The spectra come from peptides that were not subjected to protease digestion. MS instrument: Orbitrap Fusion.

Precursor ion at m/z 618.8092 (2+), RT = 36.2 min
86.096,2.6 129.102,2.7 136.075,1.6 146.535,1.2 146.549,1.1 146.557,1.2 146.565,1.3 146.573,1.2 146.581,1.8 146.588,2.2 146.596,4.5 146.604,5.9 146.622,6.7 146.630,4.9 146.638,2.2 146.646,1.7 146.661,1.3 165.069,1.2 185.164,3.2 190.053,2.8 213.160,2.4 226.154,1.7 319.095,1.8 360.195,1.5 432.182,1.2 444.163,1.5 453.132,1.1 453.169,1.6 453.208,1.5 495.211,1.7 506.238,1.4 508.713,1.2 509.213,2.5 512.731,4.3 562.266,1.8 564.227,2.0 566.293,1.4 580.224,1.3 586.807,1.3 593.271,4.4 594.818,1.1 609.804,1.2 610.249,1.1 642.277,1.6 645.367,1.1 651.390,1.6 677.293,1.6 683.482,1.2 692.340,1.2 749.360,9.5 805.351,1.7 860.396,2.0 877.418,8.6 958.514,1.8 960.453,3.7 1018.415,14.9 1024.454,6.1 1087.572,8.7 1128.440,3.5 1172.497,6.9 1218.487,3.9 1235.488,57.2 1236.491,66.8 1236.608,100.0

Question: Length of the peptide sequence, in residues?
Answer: Residue count: 11.

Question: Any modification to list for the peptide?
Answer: Yes, the peptide is modified: oxidation on M3.

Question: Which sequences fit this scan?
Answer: LVM(ox)QGVSRAEM, secure

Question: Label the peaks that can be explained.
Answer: 506.238 = y4; 593.271 = y5; 692.340 = y6; 749.360 = y7; 877.418 = y8; 1024.454 = y9; 512.731 = y9 2+; 562.266 = y10 2+; 213.160 = b2; 360.195 = b3; 958.514 = b9; 860.396 = y8-NH3; 960.453 = y9-CH4SO; 185.164 = a2; 586.807 = prec-CH4SO 2+; 609.804 = prec-H2O 2+; 1236.608 = prec; 86.096 = imm. L/I

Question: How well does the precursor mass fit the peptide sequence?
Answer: The m/z should be 618.8074 in theory, so the error is +2.9 ppm.

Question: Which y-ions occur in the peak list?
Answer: y4, y5, y6, y7, y8, y9 and y10.

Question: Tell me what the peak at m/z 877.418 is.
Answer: m/z 877.418 is y8: the last 8 residues (QGVSRAEM), charge 1+.